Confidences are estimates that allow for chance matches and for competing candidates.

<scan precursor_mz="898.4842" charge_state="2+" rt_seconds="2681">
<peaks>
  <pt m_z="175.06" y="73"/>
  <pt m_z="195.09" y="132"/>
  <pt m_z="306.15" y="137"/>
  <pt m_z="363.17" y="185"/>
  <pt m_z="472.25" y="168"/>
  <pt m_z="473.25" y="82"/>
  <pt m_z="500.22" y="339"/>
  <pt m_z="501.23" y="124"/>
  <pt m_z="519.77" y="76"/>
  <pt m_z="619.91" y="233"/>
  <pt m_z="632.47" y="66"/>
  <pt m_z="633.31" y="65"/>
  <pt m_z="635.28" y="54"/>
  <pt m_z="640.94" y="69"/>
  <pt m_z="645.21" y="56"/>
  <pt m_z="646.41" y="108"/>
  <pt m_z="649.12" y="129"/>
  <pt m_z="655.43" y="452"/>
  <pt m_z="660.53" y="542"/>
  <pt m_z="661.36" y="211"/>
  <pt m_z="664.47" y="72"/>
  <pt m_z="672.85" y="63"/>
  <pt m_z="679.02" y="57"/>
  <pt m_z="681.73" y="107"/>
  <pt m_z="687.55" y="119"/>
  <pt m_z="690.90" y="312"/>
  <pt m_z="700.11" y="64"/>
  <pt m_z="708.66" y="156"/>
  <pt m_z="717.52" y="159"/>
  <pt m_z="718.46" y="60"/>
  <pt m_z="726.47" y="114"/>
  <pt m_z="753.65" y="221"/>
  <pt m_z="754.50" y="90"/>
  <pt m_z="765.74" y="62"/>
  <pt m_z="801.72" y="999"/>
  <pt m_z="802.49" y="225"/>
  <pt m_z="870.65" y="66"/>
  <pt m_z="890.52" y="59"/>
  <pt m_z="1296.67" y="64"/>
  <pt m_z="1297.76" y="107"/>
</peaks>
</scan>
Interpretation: GHPAHPQTGALVAAAIER - 60%
Precursor neutral mass: 1794.954 Da
Peak annotations:
y1	175.06
b2	195.09
b4	363.17
a5	472.25
b5	500.22
b5+i	501.23
y13^2	649.12
y14^2	717.52
y16^2	801.72
y13	1296.67

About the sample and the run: Species in the dataset: Rhizobium sp. Leaf68 and Sphingomonas sp. Leaf257. Digestion was done with trypsin. Instrument and fragmentation method: Orbitrap Fusion, HCD. The fragment scans are low resolution (about ±0.5 m/z).